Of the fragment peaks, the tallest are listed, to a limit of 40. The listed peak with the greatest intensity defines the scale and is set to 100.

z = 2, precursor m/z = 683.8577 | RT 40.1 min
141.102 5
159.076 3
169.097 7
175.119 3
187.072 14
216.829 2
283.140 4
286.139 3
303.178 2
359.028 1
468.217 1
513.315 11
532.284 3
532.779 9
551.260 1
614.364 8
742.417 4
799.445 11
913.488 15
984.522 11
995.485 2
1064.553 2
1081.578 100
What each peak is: [(141.102, "PA-CO internal"), (159.076, "a_2+"), (169.097, "PA internal"), (175.119, "y_1+"), (187.072, "b_2+"), (283.140, "PAN internal"), (286.139, "b_3+"), (303.178, "y_2+"), (468.217, "PANGQ internal"), (513.315, "y_4+"), (532.284, "y_10-H2O++"), (532.779, "y_10-NH3++"), (614.364, "y_5+"), (742.417, "y_6+"), (799.445, "y_7+"), (913.488, "y_8+"), (984.522, "y_9+"), (1081.578, "y_10+")]
Suggested sequence: DAVPANGQTPIQR (0.99)
Modified residues: none
Molecular formula: C57H95N19O20
Theoretical neutral mass: 1365.7001 Da
Share of listed intensity explained: 96%
Bond coverage: 10 of 12
Protein match: Fibronectin (FN1, P02751)
Position in protein: 1938-1950
Organism: Homo sapiens
Precursor neutral mass: 1365.701 Da
Order not shown by the fragments: D1-A2, P10-I11

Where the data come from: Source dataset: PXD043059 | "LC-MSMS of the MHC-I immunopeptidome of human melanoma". The analysed material came from Homo sapiens. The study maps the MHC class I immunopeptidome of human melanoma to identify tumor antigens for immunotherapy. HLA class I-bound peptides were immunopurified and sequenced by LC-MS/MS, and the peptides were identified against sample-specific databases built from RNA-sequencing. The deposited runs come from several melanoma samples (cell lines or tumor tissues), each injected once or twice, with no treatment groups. Digestion: none; peptides measured without protease treatment. The experiment used orbitrap as its mass spectrometer.